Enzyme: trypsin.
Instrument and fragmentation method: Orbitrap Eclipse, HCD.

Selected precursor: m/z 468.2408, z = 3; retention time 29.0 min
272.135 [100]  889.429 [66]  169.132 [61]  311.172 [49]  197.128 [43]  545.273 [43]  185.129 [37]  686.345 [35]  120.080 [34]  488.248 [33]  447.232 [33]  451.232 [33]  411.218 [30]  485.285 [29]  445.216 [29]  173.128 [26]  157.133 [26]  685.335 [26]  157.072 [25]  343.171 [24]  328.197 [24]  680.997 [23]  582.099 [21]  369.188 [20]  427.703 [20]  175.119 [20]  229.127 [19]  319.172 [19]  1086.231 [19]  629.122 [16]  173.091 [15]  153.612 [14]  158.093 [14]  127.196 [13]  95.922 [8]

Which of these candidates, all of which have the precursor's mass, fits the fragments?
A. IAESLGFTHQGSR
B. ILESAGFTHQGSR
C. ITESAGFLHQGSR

A fits best. Matched b and y ions stand at 9 for A, 7 for B and 4 for C.

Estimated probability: 99%
Peak annotations:
| m/z | ion |
|---|---|
| 889.429 | y8 |
| 545.273 | y10 2+ |
| 185.129 | b2 |
| 120.080 | imm(F) |
| 447.232 | y4 |
| 445.216 | y8 2+ |
| 157.133 | a2 |
| 685.335 | y6 |
| 343.171 | y6 2+ |
| 175.119 | y1 |
| 319.172 | y3 |
| 158.093 | y1-NH3 |